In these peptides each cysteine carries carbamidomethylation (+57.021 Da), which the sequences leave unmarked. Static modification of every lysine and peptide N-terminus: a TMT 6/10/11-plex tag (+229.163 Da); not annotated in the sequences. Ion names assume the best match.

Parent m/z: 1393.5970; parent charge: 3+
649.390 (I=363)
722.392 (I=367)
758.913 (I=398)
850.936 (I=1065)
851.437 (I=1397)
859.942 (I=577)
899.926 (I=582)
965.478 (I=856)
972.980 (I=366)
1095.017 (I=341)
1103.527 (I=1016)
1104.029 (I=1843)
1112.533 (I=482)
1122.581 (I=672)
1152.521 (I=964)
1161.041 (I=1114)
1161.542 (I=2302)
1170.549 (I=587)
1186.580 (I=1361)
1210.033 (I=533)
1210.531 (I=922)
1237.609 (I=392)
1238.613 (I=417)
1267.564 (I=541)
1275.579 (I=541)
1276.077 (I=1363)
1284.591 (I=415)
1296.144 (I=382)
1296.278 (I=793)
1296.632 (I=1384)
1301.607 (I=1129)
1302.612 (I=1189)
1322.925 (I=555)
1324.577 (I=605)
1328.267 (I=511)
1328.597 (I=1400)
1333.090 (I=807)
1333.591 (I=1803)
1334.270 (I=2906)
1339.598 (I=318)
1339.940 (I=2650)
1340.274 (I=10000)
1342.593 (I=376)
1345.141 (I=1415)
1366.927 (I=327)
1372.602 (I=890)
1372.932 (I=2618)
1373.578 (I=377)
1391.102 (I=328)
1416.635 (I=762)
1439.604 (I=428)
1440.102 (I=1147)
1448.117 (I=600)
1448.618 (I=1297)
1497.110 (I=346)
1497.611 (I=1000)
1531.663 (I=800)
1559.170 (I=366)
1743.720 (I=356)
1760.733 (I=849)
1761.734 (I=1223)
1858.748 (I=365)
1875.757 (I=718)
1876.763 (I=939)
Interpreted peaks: 649.390 -> y(3) +ICK, 1186.580 -> y(7), 1301.607 -> y(8) +D, 1416.635 -> y(9) +D, 1531.663 -> y(10) +D, 1760.733 -> y(12) +ND, 1875.757 -> y(13) +D, 722.392 -> b(4), 965.478 -> b(6) +NE, 758.913 -> b(9)²⁺ +GHK, 899.926 -> b(11)²⁺ +S[Phospho]D, 1152.521 -> b(15)²⁺, 1210.033 -> b(16)²⁺ +D, 1324.577 -> b(18)²⁺ +ND, 1439.604 -> b(20)²⁺ +DD, 1497.110 -> b(21)²⁺ +D, 1122.581 -> y(7)-CH4SO, 1237.609 -> y(8)-CH4SO, 1284.591 -> y(8)-NH3, 1743.720 -> y(12)-NH3, 1858.748 -> y(13)-NH3, 850.936 -> b(11)-H3PO4²⁺, 1103.527 -> b(15)-H3PO4²⁺, 1161.041 -> b(16)-H3PO4²⁺, 1275.579 -> b(18)-H3PO4²⁺, 1333.090 -> b(19)-H3PO4²⁺, 1373.578 -> b(19)-NH3²⁺, 1448.117 -> b(21)-H3PO4²⁺, 851.437 -> b(11)-H3PO4²⁺ isotope, 1104.029 -> b(15)-H3PO4²⁺ isotope, 1161.542 -> b(16)-H3PO4²⁺ isotope, 1210.531 -> b(16)²⁺ isotope, 1238.613 -> y(8)-CH4SO isotope, 1276.077 -> b(18)-H3PO4²⁺ isotope, 1302.612 -> y(8) isotope, 1333.591 -> b(19)-H3PO4²⁺ isotope, 1440.102 -> b(20)²⁺ isotope, 1448.618 -> b(21)-H3PO4²⁺ isotope, 1497.611 -> b(21)²⁺ isotope, 1761.734 -> y(12) isotope, 1876.763 -> y(13) isotope
Leading candidate: ISYENEGHKS[Phospho]DNEFDDNDDDDNM[Oxidation]FEICK
Certainty: 90%
Modifications: phosphorylation on S10 and oxidation on M23
Precursor mass error: +1.0 ppm
Matched intensity: 54%
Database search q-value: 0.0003
Protein's organism: Plasmodium falciparum
Neutral mass: 4177.769 Da

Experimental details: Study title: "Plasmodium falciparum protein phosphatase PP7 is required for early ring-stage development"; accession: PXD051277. Biological source: Plasmodium falciparum 3D7. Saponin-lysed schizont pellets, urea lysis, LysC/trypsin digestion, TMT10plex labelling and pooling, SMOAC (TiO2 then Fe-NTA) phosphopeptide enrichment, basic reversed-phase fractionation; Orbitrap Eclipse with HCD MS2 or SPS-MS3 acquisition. Sample conditions: strain: 3D7 DiCre PP7-HA:loxP; material: schizonts (saponin-lysed parasite pellet); medium: RPMI 1640 with Albumax II in human erythrocytes; extract: SMOAC phosphopeptide enrichment, basic reversed-phase fractionation; tmt channels: vehicle (DMSO) vs rapamycin-induced PP7 disruption, 5 each; fraction: fraction 4. Proteolysis was carried out with trypsin. Instrument = Orbitrap Eclipse; fragmentation = CID.